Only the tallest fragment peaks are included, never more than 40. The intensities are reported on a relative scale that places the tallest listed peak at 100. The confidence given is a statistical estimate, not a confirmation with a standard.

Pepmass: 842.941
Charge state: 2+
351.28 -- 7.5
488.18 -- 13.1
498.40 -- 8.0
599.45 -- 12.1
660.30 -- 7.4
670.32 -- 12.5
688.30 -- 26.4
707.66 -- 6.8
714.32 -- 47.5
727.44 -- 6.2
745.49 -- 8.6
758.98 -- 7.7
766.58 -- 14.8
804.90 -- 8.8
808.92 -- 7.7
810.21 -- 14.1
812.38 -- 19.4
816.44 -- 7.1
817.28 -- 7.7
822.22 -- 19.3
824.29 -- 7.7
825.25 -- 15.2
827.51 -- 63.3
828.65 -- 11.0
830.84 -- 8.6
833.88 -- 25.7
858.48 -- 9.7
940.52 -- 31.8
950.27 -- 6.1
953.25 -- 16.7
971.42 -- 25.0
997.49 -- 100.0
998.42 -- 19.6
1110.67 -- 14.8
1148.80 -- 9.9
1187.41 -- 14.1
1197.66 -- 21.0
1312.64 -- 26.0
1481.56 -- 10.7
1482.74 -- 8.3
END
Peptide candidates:
  AMGLDSIGILDTFFGK (highly likely, 90%)
Formula: C77H121N17O23S; Calculated mass: 1683.8542 Da; Intensity explained: 74%; Backbone bonds with an ion: 10 of 15; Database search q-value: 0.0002; Observed mass: 1683.867 Da; Residues the ladder does not order: A1-L4, D11-T12, G15-K16
Peak assignments:
| m/z | ion |
|---|---|
| 351.28 | y3 |
| 498.40 | y4 |
| 714.32 | y6 |
| 827.51 | y7 |
| 940.52 | y8 |
| 997.49 | y9 |
| 1110.67 | y10 |
| 1197.66 | y11 |
| 1312.64 | y12 |
| 488.18 | b5 |
| 688.30 | b7 |
| 745.49 | b8 |
| 858.48 | b9 |
| 971.42 | b10 |
| 1187.41 | b12 |
| 1481.56 | b14 |
| 670.32 | b7-H2O |
| 727.44 | b8-H2O |
| 660.30 | a7 |
| 599.45 | y5 or y11++ |
| 833.88 | precursor-H2O++ |
| 828.65 | y7 13C |
| 998.42 | y9 13C |

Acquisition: The study covers Bathymodiolus thermophilus and Bathymodiolus azoricus. Recorded for this sample: material: gill tissue. Enzymatic digestion was performed using trypsin. MS2 resolution: low (0.5 m/z tolerance).